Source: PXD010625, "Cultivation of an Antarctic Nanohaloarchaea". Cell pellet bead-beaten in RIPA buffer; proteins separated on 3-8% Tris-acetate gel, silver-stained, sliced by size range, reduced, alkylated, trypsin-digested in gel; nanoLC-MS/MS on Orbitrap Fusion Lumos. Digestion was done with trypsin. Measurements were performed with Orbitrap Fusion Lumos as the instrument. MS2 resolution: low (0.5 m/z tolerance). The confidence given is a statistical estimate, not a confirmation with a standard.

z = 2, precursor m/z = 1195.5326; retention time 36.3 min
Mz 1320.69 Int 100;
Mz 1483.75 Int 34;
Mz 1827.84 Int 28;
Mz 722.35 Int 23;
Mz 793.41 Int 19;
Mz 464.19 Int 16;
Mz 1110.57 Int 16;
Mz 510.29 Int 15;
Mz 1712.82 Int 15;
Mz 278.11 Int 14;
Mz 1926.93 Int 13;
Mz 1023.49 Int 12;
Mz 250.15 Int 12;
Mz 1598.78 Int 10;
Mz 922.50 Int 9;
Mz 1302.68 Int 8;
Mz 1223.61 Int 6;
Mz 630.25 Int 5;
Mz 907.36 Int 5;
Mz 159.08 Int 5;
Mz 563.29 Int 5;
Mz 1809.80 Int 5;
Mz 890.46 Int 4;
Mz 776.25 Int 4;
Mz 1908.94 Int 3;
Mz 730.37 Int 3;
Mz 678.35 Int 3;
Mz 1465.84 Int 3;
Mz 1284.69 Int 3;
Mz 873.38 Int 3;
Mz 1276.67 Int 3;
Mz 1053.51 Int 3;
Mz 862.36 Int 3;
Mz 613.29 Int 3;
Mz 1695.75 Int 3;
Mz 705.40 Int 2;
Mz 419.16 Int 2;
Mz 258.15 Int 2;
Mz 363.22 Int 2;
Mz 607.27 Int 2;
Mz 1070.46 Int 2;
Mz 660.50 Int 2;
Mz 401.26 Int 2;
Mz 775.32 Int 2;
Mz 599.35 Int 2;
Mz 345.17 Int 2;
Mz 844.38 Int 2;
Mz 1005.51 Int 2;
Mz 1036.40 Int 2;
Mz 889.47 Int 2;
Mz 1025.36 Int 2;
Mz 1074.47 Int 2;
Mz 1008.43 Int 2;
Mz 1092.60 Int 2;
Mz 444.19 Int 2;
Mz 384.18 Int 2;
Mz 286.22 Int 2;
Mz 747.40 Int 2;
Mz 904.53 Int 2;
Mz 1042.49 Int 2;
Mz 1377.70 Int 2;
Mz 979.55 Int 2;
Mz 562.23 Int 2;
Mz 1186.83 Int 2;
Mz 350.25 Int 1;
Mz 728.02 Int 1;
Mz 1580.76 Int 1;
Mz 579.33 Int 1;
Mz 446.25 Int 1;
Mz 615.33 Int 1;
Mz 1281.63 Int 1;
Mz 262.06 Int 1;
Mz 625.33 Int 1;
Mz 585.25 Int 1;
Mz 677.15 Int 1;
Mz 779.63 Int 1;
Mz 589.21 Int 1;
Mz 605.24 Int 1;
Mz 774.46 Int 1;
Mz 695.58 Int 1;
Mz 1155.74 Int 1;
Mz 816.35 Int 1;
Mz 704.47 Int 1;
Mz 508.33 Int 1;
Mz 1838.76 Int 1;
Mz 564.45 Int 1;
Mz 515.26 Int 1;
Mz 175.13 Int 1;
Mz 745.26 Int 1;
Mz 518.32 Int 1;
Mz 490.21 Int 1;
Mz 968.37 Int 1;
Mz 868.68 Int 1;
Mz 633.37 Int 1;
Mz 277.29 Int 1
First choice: (cam)-GYWVDNDYPLSTEAPDFTSR (70%)
Observed mass: 2389.051 Da
Fragment matches: 1320.69: y12, 1483.75: y13, 1827.84: y16, 722.35: y6, 793.41: y7, 464.19: b3, 1110.57: y10, 510.29: y4, 1712.82: y15, 278.11: b2, 1926.93: y17, 1023.49: y9, 250.15: a2, 1598.78: y14, 922.50: y8, 1302.68: y12-H2O, 1223.61: y11, 907.36: b7, 159.08: W immonium, 563.29: b4, 1809.80: y16-H2O, 890.46: b7-NH3, 776.25: y7-NH3, 1908.94: y17-H2O, 678.35: b5, 1465.84: y13-H2O, 1053.51: b8-NH3, 1695.75: y15-NH3, 705.40: y6-NH3, 363.22: y3, 607.27: y5-H2O, 1070.46: b8, 775.32: b6-NH3, 625.33: y5, 564.45: b4 M+1, 175.13: y1